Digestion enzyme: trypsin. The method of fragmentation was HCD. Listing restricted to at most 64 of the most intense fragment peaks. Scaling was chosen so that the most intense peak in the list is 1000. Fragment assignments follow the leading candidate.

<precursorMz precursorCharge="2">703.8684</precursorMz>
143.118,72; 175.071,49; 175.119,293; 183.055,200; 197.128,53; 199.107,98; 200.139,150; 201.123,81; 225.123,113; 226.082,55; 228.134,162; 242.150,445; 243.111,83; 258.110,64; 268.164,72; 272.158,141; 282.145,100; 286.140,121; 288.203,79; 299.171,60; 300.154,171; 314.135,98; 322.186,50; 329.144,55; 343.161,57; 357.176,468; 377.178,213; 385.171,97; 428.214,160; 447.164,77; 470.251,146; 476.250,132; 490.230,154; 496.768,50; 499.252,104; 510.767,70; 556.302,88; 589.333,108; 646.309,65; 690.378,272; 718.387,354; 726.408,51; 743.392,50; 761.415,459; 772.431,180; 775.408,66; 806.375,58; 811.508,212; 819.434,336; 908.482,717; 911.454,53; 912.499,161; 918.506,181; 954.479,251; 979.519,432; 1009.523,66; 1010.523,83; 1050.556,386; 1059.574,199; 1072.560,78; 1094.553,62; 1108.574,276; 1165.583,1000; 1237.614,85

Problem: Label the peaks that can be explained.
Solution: 175.119 -> y1; 225.123 -> b2-NH3; 242.150 -> b2; 258.110 -> internal DAA; 357.176 -> b3; 377.178 -> y3; 428.214 -> b4; 476.250 -> y4; 499.252 -> b5; 589.333 -> y5; 690.378 -> y6; 761.415 -> y7; 908.482 -> y8; 979.519 -> y9; 1050.556 -> y10; 1165.583 -> y11

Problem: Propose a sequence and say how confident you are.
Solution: [Acetyl]-AKDAAFATLVSDR (very high, 99%)

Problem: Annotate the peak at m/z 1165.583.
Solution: m/z 1165.583 is assigned as y11, that is, the last 11 residues (DAAFATLVSDR), charge 1+.

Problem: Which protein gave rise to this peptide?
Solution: Nuclear pore complex protein Nup85 (NUP85, Q9BW27), residues 493 to 505.

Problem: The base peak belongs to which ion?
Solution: That peak, m/z 1165.583, is y11: the last 11 residues (DAAFATLVSDR), charge 1+.

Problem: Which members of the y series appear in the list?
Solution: y1, y3, y4, y5, y6, y7, y8, y9, y10 and y11.